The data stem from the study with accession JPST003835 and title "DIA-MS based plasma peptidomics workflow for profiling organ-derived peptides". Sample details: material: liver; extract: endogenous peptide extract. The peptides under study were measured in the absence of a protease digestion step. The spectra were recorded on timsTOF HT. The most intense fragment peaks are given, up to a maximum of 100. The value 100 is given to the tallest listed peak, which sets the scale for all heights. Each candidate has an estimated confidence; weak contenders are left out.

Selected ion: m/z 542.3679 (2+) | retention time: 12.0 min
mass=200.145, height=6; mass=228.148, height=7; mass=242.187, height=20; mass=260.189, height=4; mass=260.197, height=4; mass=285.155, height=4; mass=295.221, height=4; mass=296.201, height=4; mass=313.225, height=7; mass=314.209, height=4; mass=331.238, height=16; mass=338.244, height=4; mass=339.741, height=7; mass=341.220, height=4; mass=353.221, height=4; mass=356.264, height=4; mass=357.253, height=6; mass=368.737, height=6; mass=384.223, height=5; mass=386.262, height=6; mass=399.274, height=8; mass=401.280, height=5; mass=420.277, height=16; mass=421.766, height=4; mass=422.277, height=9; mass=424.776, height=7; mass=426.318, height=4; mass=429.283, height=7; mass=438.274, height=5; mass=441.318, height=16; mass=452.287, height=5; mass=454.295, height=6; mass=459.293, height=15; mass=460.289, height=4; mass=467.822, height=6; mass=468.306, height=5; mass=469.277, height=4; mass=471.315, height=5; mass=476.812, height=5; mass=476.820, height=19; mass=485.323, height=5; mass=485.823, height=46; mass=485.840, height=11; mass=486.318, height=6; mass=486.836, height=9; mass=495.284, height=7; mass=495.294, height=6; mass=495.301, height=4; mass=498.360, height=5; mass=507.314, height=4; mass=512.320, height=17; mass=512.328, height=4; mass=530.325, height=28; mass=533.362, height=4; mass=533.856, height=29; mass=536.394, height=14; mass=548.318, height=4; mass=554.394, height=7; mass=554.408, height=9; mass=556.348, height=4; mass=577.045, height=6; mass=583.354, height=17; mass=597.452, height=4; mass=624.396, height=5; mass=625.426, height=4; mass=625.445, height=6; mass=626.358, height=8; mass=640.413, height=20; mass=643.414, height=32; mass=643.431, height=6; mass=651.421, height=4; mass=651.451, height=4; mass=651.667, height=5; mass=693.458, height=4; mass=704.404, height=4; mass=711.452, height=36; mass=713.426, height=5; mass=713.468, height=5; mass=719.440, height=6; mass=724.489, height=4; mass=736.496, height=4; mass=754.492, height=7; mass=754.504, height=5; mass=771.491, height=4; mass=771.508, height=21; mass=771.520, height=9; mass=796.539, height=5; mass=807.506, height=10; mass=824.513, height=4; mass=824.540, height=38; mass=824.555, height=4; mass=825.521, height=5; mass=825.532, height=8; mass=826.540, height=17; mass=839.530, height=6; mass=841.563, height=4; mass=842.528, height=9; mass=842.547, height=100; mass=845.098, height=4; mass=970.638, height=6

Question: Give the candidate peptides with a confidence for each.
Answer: LKAKLAQAKL (confidence 99%)

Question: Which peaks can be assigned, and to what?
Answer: y8 (842.547) | y9++ (485.823) | b8 (824.540) | y6 (643.414) | precursor-NH3++ (533.856) | y5 (530.325) | y7 (771.508) | b2 (242.187) | b9++ (476.820) | b4 (441.318) | y3 (331.238) | y4 (459.293) | b5-H2O (536.394) | b8-NH3 (807.506) | b5 (554.408) | b3 (313.225) | y7-NH3 (754.492) | b6 (625.445) | b7-NH3++ (368.737) | y7++ (386.262) | y9 (970.638) | b9-H2O++ (467.822) | a8 (796.539) | internal LAQA (384.223) | b9-NH3++ (468.306) | y8-NH3 (825.521) | precursor-H2O++ (533.362) | y3-NH3 (314.209) | b3-NH3 (296.201) | y2 (260.197)

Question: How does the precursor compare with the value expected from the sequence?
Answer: With a calculated m/z of 542.3661, the error comes to +3.4 ppm.

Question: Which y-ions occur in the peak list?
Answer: y2, y3, y4, y5, y6, y7, y8 and y9.

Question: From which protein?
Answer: Isocitrate dehydrogenase [NADP] cytoplasmic (Idh1, O88844), residues 405 to 414.